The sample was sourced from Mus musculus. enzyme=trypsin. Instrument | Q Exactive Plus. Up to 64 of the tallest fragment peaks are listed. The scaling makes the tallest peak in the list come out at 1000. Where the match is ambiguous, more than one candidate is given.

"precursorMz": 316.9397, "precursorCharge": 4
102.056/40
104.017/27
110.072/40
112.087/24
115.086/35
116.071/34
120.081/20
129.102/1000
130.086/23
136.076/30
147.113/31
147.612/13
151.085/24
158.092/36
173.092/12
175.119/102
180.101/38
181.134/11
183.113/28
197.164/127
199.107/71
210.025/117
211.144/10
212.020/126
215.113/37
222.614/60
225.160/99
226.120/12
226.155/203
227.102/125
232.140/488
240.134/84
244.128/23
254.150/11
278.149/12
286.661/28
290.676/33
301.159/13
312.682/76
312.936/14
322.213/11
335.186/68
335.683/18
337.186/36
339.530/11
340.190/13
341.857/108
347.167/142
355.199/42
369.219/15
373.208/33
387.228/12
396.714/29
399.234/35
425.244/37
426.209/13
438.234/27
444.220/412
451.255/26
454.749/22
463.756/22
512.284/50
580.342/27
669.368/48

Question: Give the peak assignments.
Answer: {"y1 +R": 175.119, "y2 +G": 232.140, "y3 +N[+0.9840]": 347.167, "y4 +P": 444.220, "y4++": 222.614, "y5++ +K": 286.661, "y6 +P": 669.368, "y6++": 335.186, "y7++ +K": 399.234, "y8++ +E": 463.756, "y9++ +P": 512.284, "y9+++": 341.857, "y1-NH3": 158.092, "y2-NH3": 215.113, "y4-H2O": 426.209, "y5-NH3++": 278.149, "y8-H2O++": 454.749, "b2-NH3": 225.160, "b3-NH3": 322.213, "b4-NH3": 451.255, "precursor-NH3++++": 312.682, "internal PE-CO": 199.107, "internal LP": 211.144, "internal KP": 226.155, "internal PE": 227.102, "internal PEK-H2O": 337.186, "internal PEK": 355.199, "internal PKPN[+0.9840]": 438.234, "internal PEKPK": 580.342, "imm(E)": 102.056, "imm(R-NH3)": 112.087, "precursor-NH3++++ 13C": 312.936}

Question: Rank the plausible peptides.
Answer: KLPEKPKPN[+0.9840]GR
ID confidence: 0.99

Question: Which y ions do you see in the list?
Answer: y1, y2, y3, y4, y5, y6, y7, y8 and y9.

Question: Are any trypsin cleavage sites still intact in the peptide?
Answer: 1; cleavage was missed after K1.